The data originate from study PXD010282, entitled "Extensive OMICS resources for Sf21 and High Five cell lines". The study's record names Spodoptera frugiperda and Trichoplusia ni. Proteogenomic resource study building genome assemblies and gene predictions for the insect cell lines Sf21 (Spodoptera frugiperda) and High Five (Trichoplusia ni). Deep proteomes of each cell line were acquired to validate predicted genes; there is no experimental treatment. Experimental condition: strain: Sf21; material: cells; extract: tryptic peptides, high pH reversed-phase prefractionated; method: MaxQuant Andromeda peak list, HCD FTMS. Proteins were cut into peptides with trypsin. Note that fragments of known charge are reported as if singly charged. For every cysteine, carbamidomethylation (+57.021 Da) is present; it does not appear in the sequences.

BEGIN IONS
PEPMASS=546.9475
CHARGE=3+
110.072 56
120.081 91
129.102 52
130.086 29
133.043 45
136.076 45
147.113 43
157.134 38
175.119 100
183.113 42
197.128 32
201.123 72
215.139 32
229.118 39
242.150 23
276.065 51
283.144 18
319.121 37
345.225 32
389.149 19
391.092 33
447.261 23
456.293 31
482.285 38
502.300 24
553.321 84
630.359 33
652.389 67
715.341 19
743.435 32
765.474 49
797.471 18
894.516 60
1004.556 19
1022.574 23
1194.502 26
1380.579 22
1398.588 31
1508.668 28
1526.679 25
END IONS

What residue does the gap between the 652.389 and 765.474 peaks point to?
Measured gap 113.085 versus residue mass 113.084: a match to leucine or isoleucine (L/I).

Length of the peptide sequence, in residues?
14 residues in total.

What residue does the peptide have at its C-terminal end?
R (arginine).

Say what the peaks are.
y1 175.119; y3 345.225; y4 482.285; y5 553.321; y6 652.389; y7 765.474; y8 894.516; y9 1022.574; b2 229.118; b3 389.149; y9-18 1004.556; a2 201.123; int LQ 242.150; int DC 276.065; int DCD 391.092; H immonium 110.072; C(cam) immonium 133.043

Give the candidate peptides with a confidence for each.
LDCDLQELVAHGLR (confidence 0.99)

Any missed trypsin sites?
No.

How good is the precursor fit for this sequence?
The expected m/z is 546.9471, making the error +0.7 ppm.